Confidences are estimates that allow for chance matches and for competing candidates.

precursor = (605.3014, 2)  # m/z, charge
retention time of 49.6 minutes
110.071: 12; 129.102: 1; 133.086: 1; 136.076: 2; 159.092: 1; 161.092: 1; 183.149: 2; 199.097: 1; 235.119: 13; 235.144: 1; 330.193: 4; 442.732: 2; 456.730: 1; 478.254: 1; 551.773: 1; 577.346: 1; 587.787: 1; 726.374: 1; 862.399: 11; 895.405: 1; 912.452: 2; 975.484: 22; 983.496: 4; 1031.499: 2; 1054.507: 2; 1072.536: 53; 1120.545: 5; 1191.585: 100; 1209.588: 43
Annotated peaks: y2 = 161.092; y7 = 862.399; y8 = 975.484; y9 = 1072.536; b2 = 235.119; b9 = 1120.545; b3-H2O = 330.193; b8-H2O = 1031.499; b9-H2O++ = 551.773; precursor = 1209.588; internal PLNNRM = 726.374; imm. H = 110.071; imm. W = 159.092
Proposed peptides:
#1 HPLNNRMWAA (high, 99%)
Elemental formula: C53H80N18O13S | Calculated monoisotopic mass: 1208.5873 Da | Mass error: +0.8 ppm | Share of listed intensity explained: 58% | Measured neutral mass: 1208.588 Da

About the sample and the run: The specimen is from Homo sapiens. Sample details: material: primary tumor tissue (colon); clinical group: colorectal adenocarcinoma; extract: HLA class I peptides (W6/32 immunoprecipitation). Protease: none. Mass spectrometer: Orbitrap Ascend.